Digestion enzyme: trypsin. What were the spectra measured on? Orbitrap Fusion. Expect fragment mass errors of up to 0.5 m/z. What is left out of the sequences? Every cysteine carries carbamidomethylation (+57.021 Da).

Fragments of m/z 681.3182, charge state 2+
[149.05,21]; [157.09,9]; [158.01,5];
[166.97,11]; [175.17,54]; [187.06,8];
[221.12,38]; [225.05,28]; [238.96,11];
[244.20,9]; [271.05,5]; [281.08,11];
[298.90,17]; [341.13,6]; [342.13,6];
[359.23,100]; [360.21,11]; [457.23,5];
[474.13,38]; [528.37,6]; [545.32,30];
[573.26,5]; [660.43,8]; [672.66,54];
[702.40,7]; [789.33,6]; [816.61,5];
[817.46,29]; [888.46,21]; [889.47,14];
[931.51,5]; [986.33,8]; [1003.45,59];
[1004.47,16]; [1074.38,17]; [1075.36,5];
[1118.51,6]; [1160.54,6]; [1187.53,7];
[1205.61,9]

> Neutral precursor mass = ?
The neutral mass is 1360.622 Da, from (m/z − 1.00728) × 2.

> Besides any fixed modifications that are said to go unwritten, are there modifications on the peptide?
None to report.

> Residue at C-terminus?
Arginine (R).

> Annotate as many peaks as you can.
175.17 = y1, 545.32 = y5, 660.43 = y6, 1118.51 = y10, 1205.61 = y11, 244.20 = b2, 573.26 = b5, 702.40 = b6, 817.46 = b7, 1074.38 = b10, 157.09 = y1-H2O, 528.37 = y5-NH3, 341.13 = b3-H2O, 457.23 = b4-NH3, 986.33 = b9-NH3, 359.23 = b3 or y3, 474.13 = b4 or y4, 888.46 = y8 or b8, 1003.45 = y9 or b9, 672.66 = prec-H2O^2+, 1075.36 = b10 iso1

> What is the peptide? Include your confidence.
RSDDVEDADALR (prob. 99%)

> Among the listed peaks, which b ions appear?
b2, b5, b6, b7 and b10.